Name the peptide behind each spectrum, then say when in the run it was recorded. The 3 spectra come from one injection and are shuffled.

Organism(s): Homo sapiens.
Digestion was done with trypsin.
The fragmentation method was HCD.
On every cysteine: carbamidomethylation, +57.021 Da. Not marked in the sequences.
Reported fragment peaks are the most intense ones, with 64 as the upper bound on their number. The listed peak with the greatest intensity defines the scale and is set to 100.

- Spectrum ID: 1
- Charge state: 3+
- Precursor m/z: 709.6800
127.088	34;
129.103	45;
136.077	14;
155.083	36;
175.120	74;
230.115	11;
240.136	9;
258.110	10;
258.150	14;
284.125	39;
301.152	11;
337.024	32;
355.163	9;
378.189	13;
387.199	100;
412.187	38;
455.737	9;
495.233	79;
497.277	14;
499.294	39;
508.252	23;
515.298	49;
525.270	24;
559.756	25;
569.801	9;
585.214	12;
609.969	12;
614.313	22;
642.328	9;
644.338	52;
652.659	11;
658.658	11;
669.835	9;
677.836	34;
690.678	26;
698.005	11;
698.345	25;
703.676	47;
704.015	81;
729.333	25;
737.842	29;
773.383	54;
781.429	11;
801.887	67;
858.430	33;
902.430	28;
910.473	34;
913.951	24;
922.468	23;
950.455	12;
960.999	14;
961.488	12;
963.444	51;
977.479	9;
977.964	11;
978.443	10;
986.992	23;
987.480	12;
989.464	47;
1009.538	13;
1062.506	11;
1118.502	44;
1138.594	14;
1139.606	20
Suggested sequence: GPEQIKQEVESEEEKPDR, probability 0.99
Fragment matches: y3 = 387.20, prec-17^3 = 704.02, y8^2 = 495.23, y1 = 175.12, y13^2 = 801.89, y6 = 773.38, y5 = 644.34, y4 = 515.30, y8 = 989.46, prec-18^3 = 703.68, y9 = 1118.50, b3 = 284.13, int(EQIK) = 499.29, b4 = 412.19, b2 = 155.08, a2 = 127.09, b8 = 910.47, b12^2 = 677.84, y14^2 = 858.43, y12^2 = 737.84, y7 = 902.43, y17^3 = 690.68, y12-17^2 = 729.33, y9^2 = 559.76, y15-17^2 = 913.95, b5 = 525.27, y16^2 = 986.99, y15^2 = 922.47, b5-17 = 508.25, a5 = 497.28, y4^2 = 258.15, b10 = 1138.59, b9 = 1009.54, y6-18^2 = 378.19, int(EQ-28) = 230.12, y16-18^2 = 977.96, b7 = 781.43, int(EQ) = 258.11, int(PEQ) = 355.16, b10^2 = 569.80, b8^2 = 455.74
RT (min): 36.6

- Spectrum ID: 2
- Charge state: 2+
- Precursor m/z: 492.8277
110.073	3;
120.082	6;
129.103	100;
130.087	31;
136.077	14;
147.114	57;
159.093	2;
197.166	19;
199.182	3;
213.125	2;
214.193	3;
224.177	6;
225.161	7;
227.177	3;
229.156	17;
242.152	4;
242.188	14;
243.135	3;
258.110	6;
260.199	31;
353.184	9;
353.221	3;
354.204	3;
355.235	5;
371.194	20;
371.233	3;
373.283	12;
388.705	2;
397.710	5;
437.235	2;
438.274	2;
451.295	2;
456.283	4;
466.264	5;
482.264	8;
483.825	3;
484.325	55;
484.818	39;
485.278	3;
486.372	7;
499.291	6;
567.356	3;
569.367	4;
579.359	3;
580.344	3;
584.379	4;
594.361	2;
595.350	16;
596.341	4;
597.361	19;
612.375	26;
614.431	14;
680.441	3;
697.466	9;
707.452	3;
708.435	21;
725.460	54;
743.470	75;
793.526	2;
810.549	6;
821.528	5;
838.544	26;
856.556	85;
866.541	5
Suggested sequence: KLEQLLIK, probability 0.99
Fragment matches: y1-18 = 129.10, y7 = 856.56, y6 = 743.47, y1 = 147.11, b6 = 725.46, y2 = 260.20, y1-17 = 130.09, b7 = 838.54, b5 = 612.38, b6-17 = 708.44, int(LEQ) = 371.19, b5-17 = 595.35, y5 = 614.43, b2 = 242.19, y3 = 373.28, int(LEQ-18) = 353.18, a6 = 697.47, b4-17 = 482.26, b2-17 = 225.16, y4 = 486.37, b4 = 499.29, a7 = 810.55, int(EQ) = 258.11, b2-18 = 224.18, int(QLL) = 355.24, a5 = 584.38, int(QL) = 242.15, prec-18^2 = 483.83, int(LL) = 227.18, b3 = 371.23, b6-18 = 707.45, int(LE) = 243.14, b3-18 = 353.22, a2 = 214.19, int(LL-28) = 199.18, b3-17 = 354.20, b5-18 = 594.36
RT (min): 40.4

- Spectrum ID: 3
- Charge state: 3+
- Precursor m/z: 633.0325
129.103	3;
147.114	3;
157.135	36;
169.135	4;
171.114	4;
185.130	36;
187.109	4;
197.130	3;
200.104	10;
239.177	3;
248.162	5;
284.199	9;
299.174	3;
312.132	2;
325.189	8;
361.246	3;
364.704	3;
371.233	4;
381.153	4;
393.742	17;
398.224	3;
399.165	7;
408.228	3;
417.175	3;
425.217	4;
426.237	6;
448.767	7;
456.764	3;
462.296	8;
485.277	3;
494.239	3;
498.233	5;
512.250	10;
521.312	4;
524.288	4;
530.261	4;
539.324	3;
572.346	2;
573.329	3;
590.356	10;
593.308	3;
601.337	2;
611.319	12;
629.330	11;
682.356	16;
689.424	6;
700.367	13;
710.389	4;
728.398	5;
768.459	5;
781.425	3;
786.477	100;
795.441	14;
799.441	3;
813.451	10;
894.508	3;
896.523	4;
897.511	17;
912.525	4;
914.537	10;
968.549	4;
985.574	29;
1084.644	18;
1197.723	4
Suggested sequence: AIVSGGGGTIVAQPVQTLTK, probability 0.99
Fragment matches: y7 = 786.48, b2 = 185.13, a2 = 157.14, y9 = 985.57, y10 = 1084.64, y7^2 = 393.74, y8-17 = 897.51, b9-18 = 682.36, b10-18 = 795.44, b9 = 700.37, y5 = 590.36, y8 = 914.54, int(AQ) = 200.10, b10 = 813.45, b3 = 284.20, int(QPV) = 325.19, y4 = 462.30, y8-18^2 = 448.77, y6 = 689.42, int(PVQT) = 426.24, y7-18 = 768.46, y2 = 248.16, y9-17 = 968.55, y8-18 = 896.52, y11 = 1197.72, b11 = 912.53, b4 = 371.23, int(PV-28) = 169.14, int(VA) = 171.11, int(VS) = 187.11, b7-18 = 524.29, int(PVQTL) = 539.32, int(VAQ) = 299.17, y5-17 = 573.33, y3 = 361.25, y1 = 147.11, y1-18 = 129.10, int(PV) = 197.13, b11-18 = 894.51, b6 = 485.28, y5-18 = 572.35
RT (min): 43.3